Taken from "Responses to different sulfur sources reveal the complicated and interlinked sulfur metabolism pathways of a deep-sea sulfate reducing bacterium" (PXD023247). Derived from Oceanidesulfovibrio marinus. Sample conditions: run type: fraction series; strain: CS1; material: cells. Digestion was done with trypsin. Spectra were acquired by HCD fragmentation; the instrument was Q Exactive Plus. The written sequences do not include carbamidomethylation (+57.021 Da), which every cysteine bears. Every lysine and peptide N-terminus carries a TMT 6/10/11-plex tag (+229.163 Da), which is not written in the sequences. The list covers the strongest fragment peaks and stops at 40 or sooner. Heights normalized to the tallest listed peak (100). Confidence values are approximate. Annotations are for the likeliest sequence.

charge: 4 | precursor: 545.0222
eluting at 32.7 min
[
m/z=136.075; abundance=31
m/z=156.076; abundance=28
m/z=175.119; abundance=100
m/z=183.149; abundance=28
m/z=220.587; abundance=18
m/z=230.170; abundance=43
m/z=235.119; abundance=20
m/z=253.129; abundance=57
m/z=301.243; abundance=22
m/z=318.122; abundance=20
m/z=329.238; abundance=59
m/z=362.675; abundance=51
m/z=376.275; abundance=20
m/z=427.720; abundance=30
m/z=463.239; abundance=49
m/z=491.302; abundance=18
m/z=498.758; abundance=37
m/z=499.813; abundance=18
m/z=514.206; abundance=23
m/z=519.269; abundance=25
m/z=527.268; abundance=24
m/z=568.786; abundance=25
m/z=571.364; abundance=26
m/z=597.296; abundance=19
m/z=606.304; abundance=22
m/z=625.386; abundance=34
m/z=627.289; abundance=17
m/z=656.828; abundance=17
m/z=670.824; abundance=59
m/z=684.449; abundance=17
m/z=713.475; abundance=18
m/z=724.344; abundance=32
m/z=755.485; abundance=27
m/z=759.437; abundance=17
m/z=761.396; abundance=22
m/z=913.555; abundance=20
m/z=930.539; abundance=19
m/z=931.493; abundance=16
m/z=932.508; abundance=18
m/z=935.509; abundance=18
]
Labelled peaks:
m/z 156.076: y1 +H
m/z 253.129: y2 +P
m/z 514.206: y4 +TC
m/z 627.289: y5 +L
m/z 724.344: y6 +P
m/z 362.675: y6^2
m/z 427.720: b6^2
m/z 463.239: b7^2 +A
m/z 498.758: b8^2 +A
m/z 527.268: b9^2 +G
m/z 606.304: b11^2 +TG
m/z 670.824: b12^2 +E
m/z 235.119: y2-H2O
m/z 568.786: b10-H2O^2
m/z 597.296: b11-H2O^2
m/z 230.170: tag ion
Sequence: EFGPHGAAGTGELPLTCPH
Match confidence: confident, 99%
Modifications: only the fixed ones | Theoretical neutral mass: 2176.0574 Da | Share of listed intensity explained: 46% | Bonds covered: 11 of 18 | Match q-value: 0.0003 | Neutral mass: 2176.060 Da | Specificity: one end was not made by the enzyme | Residues whose order the peaks leave open: E1-G6, T10-G11, T16-C17